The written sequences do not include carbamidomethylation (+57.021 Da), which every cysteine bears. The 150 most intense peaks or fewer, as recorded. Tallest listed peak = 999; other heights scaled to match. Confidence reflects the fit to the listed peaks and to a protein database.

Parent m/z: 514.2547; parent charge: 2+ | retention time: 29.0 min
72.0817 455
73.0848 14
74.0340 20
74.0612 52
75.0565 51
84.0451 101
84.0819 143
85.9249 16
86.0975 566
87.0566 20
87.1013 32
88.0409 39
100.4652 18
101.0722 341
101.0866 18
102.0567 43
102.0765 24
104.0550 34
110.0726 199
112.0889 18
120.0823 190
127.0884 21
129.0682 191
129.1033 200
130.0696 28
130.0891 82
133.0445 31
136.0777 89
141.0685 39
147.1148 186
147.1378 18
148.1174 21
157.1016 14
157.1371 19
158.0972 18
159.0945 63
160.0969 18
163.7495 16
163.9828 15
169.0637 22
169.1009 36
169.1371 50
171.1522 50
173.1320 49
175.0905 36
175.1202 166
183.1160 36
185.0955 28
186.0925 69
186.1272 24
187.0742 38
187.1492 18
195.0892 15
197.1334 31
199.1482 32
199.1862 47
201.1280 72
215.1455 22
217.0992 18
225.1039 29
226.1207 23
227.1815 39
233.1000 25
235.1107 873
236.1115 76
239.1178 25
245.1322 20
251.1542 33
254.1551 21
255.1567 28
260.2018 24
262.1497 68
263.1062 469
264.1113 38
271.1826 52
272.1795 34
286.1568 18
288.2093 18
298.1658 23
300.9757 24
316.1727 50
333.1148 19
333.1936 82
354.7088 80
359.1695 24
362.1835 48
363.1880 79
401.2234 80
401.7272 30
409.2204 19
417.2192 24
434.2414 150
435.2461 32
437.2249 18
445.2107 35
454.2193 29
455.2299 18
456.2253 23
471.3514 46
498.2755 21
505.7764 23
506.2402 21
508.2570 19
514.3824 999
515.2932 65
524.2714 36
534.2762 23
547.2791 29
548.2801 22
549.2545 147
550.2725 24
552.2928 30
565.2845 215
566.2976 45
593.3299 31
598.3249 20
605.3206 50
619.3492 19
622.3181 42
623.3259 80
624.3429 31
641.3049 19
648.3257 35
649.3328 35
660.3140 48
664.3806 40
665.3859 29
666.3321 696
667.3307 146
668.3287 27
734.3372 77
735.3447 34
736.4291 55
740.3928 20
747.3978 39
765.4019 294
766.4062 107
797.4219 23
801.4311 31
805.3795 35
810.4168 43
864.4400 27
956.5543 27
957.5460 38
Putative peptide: DFVTMTASR 99%
Calculated monoisotopic mass: 1026.4804 Da
Mass error: +14.0 ppm
Bonds covered: 6 of 8
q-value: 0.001
From protein: Peflin (PEF1, Q9UBV8)
Location: 274-282
Neutral mass: 1026.495 Da
Explained peaks: [(72.0817, "imm. V"), (73.0848, "imm. V isotope"), (74.0612, "imm. T"), (88.0409, "a(1)+"), (104.0550, "imm. M"), (112.0889, "imm. R-NH3"), (120.0823, "imm. F"), (158.0972, "y(1)-NH3+"), (173.1320, "internal VT-CO"), (175.1202, "y(1)+"), (183.1160, "internal VT-H2O"), (201.1280, "internal VT"), (233.1000, "internal TM"), (235.1107, "a(2)+"), (236.1115, "a(2)+ isotope"), (263.1062, "b(2)+"), (264.1113, "b(2)+ isotope"), (333.1936, "y(3)+"), (417.2192, "y(4)-NH3+"), (434.2414, "y(4)+"), (435.2461, "y(4)+ isotope"), (445.2107, "b(4)-H2O+"), (565.2845, "y(5)+"), (648.3257, "y(6)-H2O+"), (666.3321, "y(6)+"), (667.3307, "y(6)+ isotope"), (668.3287, "y(6)+ 2nd isotope"), (747.3978, "y(7)-H2O+"), (765.4019, "y(7)+"), (766.4062, "y(7)+ isotope")]

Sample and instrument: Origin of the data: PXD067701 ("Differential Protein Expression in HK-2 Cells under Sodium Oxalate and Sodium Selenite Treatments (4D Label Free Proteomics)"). The sample was obtained from Homo sapiens. Experimental condition: strain: HK-2; material: cells; treatment: sodium oxalate. Digestion: trypsin. MS2 spectra: HCD, acquired on Q Exactive.